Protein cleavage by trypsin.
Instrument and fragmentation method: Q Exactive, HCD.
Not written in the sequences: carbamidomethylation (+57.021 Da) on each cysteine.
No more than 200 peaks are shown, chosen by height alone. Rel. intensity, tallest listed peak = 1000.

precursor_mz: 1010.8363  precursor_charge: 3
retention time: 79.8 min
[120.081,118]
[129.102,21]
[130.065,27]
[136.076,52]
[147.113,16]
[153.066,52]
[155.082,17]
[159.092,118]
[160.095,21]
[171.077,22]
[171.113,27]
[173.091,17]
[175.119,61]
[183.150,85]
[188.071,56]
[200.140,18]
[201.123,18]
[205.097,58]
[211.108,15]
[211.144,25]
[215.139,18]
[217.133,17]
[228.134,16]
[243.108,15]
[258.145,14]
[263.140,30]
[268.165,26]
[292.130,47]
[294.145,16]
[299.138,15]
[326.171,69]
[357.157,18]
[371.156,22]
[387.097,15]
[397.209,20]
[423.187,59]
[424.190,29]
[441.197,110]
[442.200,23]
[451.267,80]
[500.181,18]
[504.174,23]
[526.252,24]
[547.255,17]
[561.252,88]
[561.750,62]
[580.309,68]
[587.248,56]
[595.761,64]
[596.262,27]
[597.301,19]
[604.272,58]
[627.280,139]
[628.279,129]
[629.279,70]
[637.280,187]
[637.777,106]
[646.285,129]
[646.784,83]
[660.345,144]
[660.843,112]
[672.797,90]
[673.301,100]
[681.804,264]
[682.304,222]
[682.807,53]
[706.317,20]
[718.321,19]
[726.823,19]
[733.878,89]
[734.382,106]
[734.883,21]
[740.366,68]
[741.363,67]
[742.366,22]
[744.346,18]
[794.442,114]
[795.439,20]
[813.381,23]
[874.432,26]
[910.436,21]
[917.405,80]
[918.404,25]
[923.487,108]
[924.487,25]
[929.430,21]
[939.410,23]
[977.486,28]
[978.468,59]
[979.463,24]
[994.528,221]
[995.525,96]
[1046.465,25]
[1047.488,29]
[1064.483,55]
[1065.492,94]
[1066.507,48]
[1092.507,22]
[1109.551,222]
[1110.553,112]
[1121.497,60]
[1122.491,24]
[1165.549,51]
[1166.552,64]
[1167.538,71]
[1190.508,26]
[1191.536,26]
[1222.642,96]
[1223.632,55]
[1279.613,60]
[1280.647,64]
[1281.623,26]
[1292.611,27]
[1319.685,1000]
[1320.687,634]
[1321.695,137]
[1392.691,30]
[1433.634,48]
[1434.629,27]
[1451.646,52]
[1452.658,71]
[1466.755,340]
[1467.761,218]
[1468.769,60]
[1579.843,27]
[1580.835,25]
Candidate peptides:
* ATLGNM[+15.9949]SPEFGSTAAIFPIDAETIEYLR, probability 90%
Mods: oxidation on M6 | Calculated monoisotopic mass: 3029.4692 Da | Mass error: +5.9 ppm | Explained intensity: 60% | Neutral mass: 3029.487 Da
Assignments: 175.119 is y1, 451.267 is y3, 580.309 is y4, 794.442 is y6, 923.487 is y7, 994.528 is y8, 1109.551 is y9, 1222.642 is y10, 1319.685 is y11, 660.345 is y11^2, 1466.755 is y12, 733.878 is y12^2, 1579.843 is y13, 173.091 is b2, 604.272 is b6, 917.405 is b9, 1064.483 is b10, 1121.497 is b11, 1451.646 is b15, 977.486 is y8-NH3, 1092.507 is y9-NH3, 155.082 is b2-H2O, 268.165 is b3-H2O, 587.248 is b6-NH3, 673.301 is b7-H2O, 1046.465 is b10-H2O, 1190.508 is b12-H2O, 1433.634 is b15-H2O, 171.113 is internal-LG, 183.150 is internal-PI-CO, 205.097 is internal-FG, 211.144 is internal-PI, 215.139 is internal-TL, 292.130 is internal-FGS, 326.171 is internal-PID, 397.209 is internal-PIDA, 526.252 is internal-PIDAE, 120.081 is imm(F), 136.076 is imm(Y), 660.843 is y11^2+i, 734.382 is y12^2+i, 734.883 is y12^2+2i, 795.439 is y6+i, 918.404 is b9+i, 924.487 is y7+i, 995.525 is y8+i, 1110.553 is y9+i, 1122.491 is b11+i, 1320.687 is y11+i, 1321.695 is y11+2i, 1434.629 is b15-H2O+i, 1452.658 is b15+i, 1467.761 is y12+i, 1468.769 is y12+2i, 1580.835 is y13+i